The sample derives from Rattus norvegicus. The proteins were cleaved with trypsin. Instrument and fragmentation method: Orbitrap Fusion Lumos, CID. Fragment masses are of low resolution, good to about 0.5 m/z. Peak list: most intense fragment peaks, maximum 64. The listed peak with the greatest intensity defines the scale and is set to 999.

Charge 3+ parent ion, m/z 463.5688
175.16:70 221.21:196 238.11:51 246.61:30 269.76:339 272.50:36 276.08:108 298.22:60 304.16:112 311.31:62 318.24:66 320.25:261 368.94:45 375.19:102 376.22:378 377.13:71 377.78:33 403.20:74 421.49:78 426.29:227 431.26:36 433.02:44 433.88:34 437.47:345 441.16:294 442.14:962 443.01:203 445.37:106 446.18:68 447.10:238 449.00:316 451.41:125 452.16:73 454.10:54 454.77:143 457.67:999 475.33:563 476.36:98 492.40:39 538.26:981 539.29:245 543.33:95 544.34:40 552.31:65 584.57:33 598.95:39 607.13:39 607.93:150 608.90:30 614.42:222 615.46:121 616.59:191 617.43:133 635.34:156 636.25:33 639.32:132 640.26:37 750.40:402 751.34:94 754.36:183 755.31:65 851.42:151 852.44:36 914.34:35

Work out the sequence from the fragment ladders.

Since the precursor at m/z 463.5688 has charge 3+, its neutral mass is 1387.685 Da.

y ladder, starting at 19.018 for water plus a proton, read from the C-terminus:
y1 175.16: +156.14 = R
y2 304.16: +129.00 = E
y3 441.16: +137.00 = H
y4 538.26: +97.10 = P
y5 639.32: +101.06 = T
y6 754.36: +115.04 = D
y7 914.34: +159.98 = C(+57.02)
Remaining mass between the last y ion and MH+: 474.35 = perhaps A + V, or G + L/I, after taking off the terminal +304.21 (order unknown)

b series, reading in from the N-terminus, initial value a proton (1.007):
b1 376.22: +375.21 = A with the terminal +304.21
b2 475.33: +99.11 = V
b3 635.34: +160.01 = C(+57.02)
b4 750.40: +115.06 = D
b5 851.42: +101.02 = T

(+304.21)-AVC(+57.02)DTPHER, calculated mass 1387.684 Da, is the peptide that was matched.

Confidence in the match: near certain, 99%
Peak labels:
* 175.16 = y1
* 221.21 = y3²⁺
* 269.76 = y4²⁺
* 304.16 = y2
* 320.25 = y5²⁺
* 376.22 = b1
* 377.13 = b1 isotope
* 377.78 = y6²⁺
* 426.29 = b5²⁺
* 441.16 = y3
* 475.33 = b2
* 476.36 = b2 isotope
* 538.26 = y4
* 539.29 = y4 isotope
* 543.33 = b7²⁺
* 607.93 = b8²⁺
* 635.34 = b3
* 636.25 = b3 isotope
* 639.32 = y5
* 640.26 = y5 isotope
* 750.40 = b4
* 751.34 = b4 isotope
* 754.36 = y6
* 755.31 = y6 isotope
* 851.42 = b5
* 852.44 = b5 isotope
* 914.34 = y7